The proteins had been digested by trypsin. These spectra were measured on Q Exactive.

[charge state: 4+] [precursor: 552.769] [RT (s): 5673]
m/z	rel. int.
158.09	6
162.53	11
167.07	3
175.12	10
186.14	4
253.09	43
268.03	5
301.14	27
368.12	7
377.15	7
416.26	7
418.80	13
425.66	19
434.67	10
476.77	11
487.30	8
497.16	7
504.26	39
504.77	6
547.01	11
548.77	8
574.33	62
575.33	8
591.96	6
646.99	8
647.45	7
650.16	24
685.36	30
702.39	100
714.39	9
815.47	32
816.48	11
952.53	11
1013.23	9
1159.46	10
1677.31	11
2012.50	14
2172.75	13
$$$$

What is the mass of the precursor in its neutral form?
By the relation M = (m/z − 1.00728) × 4, M is 2207.047 Da.

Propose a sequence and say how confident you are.
DHDEFHSIFQHIQSAQLR
Chance of being right: 99%

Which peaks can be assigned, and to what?
y1-NH3 (158.09), y1 (175.12), b2 (253.09), b3 (368.12), y3 (416.26), b7-H2O(2+) (425.66), b7(2+) (434.67), y8(2+) (476.77), y4 (487.30), b4 (497.16), y5 (574.33), y6-NH3 (685.36), y6 (702.39), y12(2+) (714.39), y7 (815.47), y8 (952.53)

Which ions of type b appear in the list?
b2, b3, b4 and b7.

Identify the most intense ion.
m/z 702.39 is due to y6, that is, the last 6 residues (QSAQLR), charge 1+.

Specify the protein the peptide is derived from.
Thyroid hormone receptor-associated protein 3-like isoform X1 (LOC113119931, A0A6P6RJY7, Carassius auratus), residues 508 to 525.

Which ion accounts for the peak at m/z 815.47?
That peak, m/z 815.47, is y7: the last 7 residues (IQSAQLR), charge 1+.